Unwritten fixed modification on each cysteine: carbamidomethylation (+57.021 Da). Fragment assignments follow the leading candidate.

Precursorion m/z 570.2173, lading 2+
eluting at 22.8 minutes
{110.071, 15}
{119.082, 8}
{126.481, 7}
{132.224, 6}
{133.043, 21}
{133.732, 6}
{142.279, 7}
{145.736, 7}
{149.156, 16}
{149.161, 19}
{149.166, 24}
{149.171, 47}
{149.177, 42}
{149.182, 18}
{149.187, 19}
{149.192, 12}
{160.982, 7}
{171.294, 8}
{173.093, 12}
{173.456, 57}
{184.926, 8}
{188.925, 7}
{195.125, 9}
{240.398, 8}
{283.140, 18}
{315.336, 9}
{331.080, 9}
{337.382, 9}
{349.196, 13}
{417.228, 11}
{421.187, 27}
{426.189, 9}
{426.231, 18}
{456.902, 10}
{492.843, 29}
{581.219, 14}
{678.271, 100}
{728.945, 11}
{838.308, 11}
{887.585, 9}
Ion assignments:
421.187  y4
581.219  y5
678.271  y6
838.308  y7
173.093  a2
133.043  immonium C(cam)
Proposed peptide: EATCPCCGGK
Estimated probability: 90%
Modified residues: only the fixed ones
Chemical formula: C42H70N14O17S3
Theoretical neutral mass: 1138.4206 Da
Matched intensity: 27%
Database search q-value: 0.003
Protein's organism: Fusobacterium nucleatum

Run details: Origin (species): Fusobacterium nucleatum subsp. nucleatum ATCC 23726. The sample: strain: ATCC 23726; material: cells; genome: NZ_CP028109.1. The protein sample was treated with trypsin for digestion. Measured on Orbitrap Fusion (HCD).